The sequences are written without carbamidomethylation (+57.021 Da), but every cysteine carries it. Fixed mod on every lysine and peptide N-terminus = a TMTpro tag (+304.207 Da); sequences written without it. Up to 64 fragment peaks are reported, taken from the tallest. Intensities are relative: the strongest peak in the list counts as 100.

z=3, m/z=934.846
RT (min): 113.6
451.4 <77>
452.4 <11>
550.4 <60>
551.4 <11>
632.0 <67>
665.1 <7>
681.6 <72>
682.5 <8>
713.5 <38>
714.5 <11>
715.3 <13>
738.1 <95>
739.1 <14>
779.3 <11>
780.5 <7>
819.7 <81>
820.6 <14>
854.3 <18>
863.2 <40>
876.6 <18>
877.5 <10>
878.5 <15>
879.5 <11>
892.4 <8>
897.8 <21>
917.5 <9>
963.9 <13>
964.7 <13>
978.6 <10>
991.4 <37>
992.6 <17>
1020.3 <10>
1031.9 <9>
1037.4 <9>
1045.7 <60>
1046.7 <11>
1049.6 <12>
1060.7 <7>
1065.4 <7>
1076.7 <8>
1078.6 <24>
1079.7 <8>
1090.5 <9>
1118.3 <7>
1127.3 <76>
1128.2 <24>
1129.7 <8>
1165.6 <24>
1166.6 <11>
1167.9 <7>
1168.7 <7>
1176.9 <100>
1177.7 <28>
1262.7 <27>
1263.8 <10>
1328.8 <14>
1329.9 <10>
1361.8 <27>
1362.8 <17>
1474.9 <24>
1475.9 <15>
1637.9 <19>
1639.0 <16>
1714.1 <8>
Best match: AFVEQVANVVLYSSDYYVK, probability 99%
Modifications: only the fixed ones; Molecular formula: C119[13C]14H202N24[15N]4O37; Intensity explained: 80%; Neutral mass: 2801.516 Da
Fragment ions: b18^2+ at 1176.9, b11^2+ at 738.1, b12^2+ at 819.7, y1 at 451.4, b17^2+ at 1127.3, b10^2+ at 681.6, b9^2+ at 632.0, y2 at 550.4, b16^2+ at 1045.7, b13^2+ at 863.2, y3 at 713.5, y5 at 991.4, b9 at 1262.7, b10 at 1361.8, y7 at 1165.6, b11 at 1474.9, y6 at 1078.6, b14-H2O^2+ at 897.8, b12 at 1637.9, y4 at 876.6, b10 isotope at 1362.8, y5 isotope at 992.6, b12 isotope at 1639.0, b11 isotope at 1475.9, y8 at 1328.8, b7 at 1049.6, y3 isotope at 714.5, y1 isotope at 452.4, y2 isotope at 551.4, y7 isotope at 1166.6, b9 isotope at 1263.8, b6 at 978.6, y8 isotope at 1329.9, y6 isotope at 1079.7, b17-H2O^2+ at 1118.3, b18-H2O^2+ at 1167.9, y6-H2O at 1060.7, y8^2+ at 665.1

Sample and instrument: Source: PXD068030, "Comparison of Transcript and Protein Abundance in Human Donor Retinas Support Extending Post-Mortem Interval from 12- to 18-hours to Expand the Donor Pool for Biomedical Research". Organism: Homo sapiens. The sample: material: retina (macular punch inferior to fovea); mixed in multiplex: post-mortem interval 12 h and 18 h, 7 donors; fraction: high pH fraction 40% acetonitrile. Protease used: trypsin. For these measurements the instrument was Orbitrap Eclipse and fragmentation was done by CID. Fragment m/z values are accurate only to about 0.5.